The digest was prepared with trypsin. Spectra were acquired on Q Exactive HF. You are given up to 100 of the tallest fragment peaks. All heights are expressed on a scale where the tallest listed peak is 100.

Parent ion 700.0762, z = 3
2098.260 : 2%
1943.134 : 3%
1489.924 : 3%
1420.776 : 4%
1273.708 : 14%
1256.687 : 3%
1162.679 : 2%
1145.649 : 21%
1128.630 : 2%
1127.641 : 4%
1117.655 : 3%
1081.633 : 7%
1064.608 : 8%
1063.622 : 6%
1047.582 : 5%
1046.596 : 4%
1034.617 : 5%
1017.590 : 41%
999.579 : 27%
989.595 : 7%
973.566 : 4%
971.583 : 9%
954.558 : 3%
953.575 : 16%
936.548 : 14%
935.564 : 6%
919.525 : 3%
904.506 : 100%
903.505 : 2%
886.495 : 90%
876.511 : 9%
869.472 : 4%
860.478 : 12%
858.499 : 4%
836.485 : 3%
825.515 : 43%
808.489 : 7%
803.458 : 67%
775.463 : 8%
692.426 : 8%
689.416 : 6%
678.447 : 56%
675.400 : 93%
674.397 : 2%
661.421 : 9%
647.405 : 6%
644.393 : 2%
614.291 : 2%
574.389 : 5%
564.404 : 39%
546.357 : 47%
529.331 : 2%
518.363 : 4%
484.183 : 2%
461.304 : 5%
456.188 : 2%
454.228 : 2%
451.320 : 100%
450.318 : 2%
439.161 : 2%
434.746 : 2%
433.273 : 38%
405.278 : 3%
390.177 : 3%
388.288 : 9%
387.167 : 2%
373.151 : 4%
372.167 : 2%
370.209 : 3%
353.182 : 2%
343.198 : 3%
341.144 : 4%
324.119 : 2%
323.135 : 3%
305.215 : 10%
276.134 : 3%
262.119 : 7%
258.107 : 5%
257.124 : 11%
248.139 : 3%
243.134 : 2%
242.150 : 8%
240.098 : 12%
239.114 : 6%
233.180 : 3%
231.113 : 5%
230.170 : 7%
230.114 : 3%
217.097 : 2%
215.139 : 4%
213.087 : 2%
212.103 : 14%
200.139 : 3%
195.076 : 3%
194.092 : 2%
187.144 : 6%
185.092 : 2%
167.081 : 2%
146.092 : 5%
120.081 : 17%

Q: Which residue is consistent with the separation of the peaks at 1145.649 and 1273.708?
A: The spacing of 128.059 matches glutamine (Q), whose residue mass is 128.059.

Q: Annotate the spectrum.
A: 120.08: immonium F, 187.14: int(TL-CO), 212.10: int(QT-H2O), 215.14: int(TL), 230.11: int(QT), 240.10: int(EQ-H2O), 242.15: int(LQ), 243.13: int(LE), 248.14: int(QF-CO), 257.12: int(QQ), 258.11: int(EQ), 262.12: int(FN), 276.13: int(QF), 305.22: whole tag, 343.20: int(QTL), 370.21: int(LQQ), 390.18: int(QFN), 405.28: a1+, 433.27: b1+, 451.32: y1+, 518.36: a2+, 529.33: b2-NH3+, 546.36: b2+, 564.40: y2+, 647.41: a3+, 661.42: y3-NH3+, 675.40: b3+, 678.45: y3+, 775.46: a4+, 803.46: b4+, 808.49: y4-NH3+, 825.52: y4+, 876.51: a5+, 886.50: b5-H2O+, 904.51: b5+, 936.55: y5-NH3+, 953.58: y5+, 989.60: a6+, 999.58: b6-H2O+, 1017.59: b6+, 1064.61: y6-NH3+, 1081.63: y6+, 1117.66: a7+, 1127.64: b7-H2O+, 1128.63: b7-NH3+, 1145.65: b7+, 1256.69: b8-NH3+, 1273.71: b8+, 1420.78: b9+

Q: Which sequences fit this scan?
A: [TMTpro]-QLEQTLQQFNIK[TMTpro] (0.99)